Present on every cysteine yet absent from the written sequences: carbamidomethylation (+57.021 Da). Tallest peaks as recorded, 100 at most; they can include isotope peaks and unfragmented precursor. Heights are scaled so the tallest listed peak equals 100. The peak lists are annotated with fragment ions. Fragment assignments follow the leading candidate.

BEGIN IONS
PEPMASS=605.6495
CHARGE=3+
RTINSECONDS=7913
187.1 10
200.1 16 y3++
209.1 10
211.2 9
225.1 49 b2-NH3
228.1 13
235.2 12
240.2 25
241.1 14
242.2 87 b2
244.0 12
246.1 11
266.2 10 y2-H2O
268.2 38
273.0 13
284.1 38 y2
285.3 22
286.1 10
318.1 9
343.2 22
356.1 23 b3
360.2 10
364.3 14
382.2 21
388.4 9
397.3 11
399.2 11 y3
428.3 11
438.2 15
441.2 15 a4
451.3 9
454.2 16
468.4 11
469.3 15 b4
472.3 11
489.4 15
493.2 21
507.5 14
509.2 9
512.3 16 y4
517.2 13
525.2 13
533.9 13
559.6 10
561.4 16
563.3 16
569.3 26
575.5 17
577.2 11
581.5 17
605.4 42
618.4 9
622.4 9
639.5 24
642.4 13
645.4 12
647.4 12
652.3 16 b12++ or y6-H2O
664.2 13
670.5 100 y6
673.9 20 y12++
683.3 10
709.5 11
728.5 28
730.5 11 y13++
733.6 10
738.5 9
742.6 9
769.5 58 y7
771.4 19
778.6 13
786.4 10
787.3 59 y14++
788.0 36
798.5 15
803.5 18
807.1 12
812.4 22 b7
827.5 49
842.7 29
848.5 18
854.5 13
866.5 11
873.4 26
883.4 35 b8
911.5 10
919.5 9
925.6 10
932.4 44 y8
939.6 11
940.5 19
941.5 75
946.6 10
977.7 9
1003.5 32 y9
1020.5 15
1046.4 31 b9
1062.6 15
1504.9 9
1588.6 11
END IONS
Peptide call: LQNLDEVAYVASIDHK
Certainty: confident
PTMs: none | Calculated monoisotopic mass: 1813.9210 Da | Observed mass: 1813.927 Da | Order not fixed by the main ion series: L1-Q2, D5-V7, A11-S12, H15-K16

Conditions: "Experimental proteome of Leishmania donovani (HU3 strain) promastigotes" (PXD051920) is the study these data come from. Sample species: Leishmania donovani. Experimental condition: strain: HU3; material: promastigote cells; time: mid-logarithmic growth phase; medium: RPMI with 10% fetal bovine serum and hemin. Digestion of the proteins employed trypsin. Acquired on LTQ Orbitrap Velos. Fragment tolerance: 0.5 m/z.